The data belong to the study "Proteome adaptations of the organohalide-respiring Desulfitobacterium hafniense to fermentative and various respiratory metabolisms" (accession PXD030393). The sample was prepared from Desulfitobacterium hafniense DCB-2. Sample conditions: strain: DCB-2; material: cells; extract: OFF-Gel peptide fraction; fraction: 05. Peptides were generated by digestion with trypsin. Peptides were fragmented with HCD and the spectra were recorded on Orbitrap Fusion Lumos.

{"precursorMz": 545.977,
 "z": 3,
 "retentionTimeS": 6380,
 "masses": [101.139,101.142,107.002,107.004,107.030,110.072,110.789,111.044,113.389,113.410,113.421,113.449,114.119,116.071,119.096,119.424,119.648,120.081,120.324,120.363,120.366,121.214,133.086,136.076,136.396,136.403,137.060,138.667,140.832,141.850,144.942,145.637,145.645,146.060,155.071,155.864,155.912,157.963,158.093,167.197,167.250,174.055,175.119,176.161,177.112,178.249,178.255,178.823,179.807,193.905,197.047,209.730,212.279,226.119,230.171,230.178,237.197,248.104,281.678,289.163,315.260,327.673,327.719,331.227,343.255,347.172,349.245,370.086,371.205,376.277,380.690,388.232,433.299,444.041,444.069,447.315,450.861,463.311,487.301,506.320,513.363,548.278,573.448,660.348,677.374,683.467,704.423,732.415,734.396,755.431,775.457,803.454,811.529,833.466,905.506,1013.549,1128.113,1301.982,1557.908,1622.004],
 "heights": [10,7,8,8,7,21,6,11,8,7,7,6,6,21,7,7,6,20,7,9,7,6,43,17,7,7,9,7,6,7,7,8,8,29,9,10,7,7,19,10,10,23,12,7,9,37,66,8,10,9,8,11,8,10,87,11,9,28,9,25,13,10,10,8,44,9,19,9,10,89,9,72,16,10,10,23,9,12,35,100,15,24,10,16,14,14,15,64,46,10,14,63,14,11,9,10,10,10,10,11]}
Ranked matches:
* (+229.16)-LYPEAVGW(+3.99)VVGGR	good, 90%
Modified residues: a TMT 6/10/11-plex tag on the N-terminus and oxidation to kynurenine on W8
Calculated monoisotopic mass: 1634.8983 Da
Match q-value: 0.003
Taxon: Desulfitobacterium hafniense
Stretches of unproven order: P3-E4
Labelled peaks:
506.320: b2
230.171: whole tag
388.232: y4
732.415: b4
803.454: b5
734.396: y7
343.255: b1
487.301: y5
289.163: y3
158.093: y1-NH3
136.076: immonium Y
660.348: y6-NH3
704.423: a4
775.457: a5
677.374: y6
315.260: a1
175.119: y1
833.466: y8
371.205: y4-NH3
347.172: internal VGW(+3.99)